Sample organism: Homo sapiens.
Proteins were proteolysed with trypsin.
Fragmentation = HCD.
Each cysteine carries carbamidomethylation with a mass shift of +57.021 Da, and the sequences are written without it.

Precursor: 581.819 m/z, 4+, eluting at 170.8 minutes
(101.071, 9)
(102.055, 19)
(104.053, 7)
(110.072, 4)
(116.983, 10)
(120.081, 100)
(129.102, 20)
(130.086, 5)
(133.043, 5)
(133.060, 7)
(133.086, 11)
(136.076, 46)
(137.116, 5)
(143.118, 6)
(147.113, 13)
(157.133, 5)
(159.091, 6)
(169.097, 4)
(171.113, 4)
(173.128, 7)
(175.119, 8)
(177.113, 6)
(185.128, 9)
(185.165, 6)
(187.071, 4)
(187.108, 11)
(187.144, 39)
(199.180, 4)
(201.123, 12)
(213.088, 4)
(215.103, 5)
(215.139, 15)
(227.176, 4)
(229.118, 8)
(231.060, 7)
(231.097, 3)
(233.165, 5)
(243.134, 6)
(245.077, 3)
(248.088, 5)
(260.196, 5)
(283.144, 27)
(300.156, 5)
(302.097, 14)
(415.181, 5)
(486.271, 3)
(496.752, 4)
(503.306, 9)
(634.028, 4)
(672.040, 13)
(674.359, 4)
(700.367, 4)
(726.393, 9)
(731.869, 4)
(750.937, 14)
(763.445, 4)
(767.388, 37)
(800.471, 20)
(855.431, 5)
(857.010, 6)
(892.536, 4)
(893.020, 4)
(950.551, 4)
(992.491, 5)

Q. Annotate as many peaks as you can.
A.
y1	147.113
y2	260.196
y3^2	187.144
y13^2	750.937
y14^2	800.471
y15^2	857.010
y16^2	892.536
y18^3	672.040
y19^3	726.393
b15^2	855.431
y1-18	129.102
y1-17	130.086
a2	283.144
internal-AI-28	157.133
internal-VS-18	169.097
internal-AI	185.128
internal-DA	187.071
internal-VS	187.108
internal-IL-28	199.180
internal-EV-28	201.123
internal-LE-28	215.139
internal-IL	227.176
internal-EV	229.118
internal-DD	231.060
internal-LE	243.134
internal-DE	245.077
internal-DAI	300.156
internal-DDA	302.097
internal-DDAI	415.181
immonium Q	101.071
immonium E	102.055
immonium F	120.081
immonium Y	136.076

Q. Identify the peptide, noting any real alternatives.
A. {"FYDDAIVSQKKADEVLEILK": "high, 99%"}